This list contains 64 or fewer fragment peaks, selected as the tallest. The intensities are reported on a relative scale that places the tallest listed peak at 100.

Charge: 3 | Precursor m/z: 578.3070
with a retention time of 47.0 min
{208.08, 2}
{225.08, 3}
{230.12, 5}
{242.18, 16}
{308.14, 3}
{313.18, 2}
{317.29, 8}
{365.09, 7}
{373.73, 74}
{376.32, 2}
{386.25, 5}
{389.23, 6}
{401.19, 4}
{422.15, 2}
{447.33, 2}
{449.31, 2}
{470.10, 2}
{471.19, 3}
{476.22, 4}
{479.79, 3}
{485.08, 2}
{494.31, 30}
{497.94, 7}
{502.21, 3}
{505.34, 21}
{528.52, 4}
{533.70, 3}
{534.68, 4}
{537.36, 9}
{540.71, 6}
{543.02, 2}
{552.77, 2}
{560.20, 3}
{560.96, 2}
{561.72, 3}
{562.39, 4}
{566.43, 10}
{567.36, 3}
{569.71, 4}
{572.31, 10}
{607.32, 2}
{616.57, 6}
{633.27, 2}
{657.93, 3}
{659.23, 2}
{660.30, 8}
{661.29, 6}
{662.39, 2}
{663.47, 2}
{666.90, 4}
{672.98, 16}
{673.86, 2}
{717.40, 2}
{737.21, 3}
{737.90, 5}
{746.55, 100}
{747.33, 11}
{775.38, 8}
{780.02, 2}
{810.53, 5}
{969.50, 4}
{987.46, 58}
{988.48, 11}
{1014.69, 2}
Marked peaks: y(11)(2+) or b(4) (746.55); b(4)(2+) (373.73); y(9) (987.46); y(9)(2+) (494.31); b(2) (242.18); y(10)(2+) (672.98); y(9) iso1 (988.48); precursor-H2O(3+) (572.31); b(7)(2+) (537.36); y(6) (660.30); y(7) (775.38); b(3) (389.23); y(12)(2+) (810.53); y(3) (401.19); b(10)(2+) (666.90); y(4) (502.21); b(6)(2+) (479.79); b(12)(2+) (780.02)
Sequence: IQFK[TMT6plex]PDDGTTPER
Estimated confidence: 0.99
Modified residues: a TMT 6/10/11-plex tag on K4
Chemical formula: C73[13C]4H122N19[15N]O25
Theoretical neutral mass: 1731.8995 Da
Explained intensity: 67%
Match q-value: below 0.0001
Protein: Far upstream element-binding protein 1 (FUBP1, Q96AE4)
Position in protein: 309-321
Taxon: Homo sapiens

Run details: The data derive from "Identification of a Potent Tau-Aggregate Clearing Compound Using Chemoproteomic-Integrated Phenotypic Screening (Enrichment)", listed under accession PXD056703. Taxonomy: Homo sapiens. The sample: strain: SH-SY5Y; material: cell lysate; extract: streptavidin enrichment of probe-labelled proteins. Proteins were digested with trypsin. Fragment spectra were generated by CID and measured on Orbitrap Fusion Lumos. Fragments were measured at unit resolution, so match them within 0.5 m/z.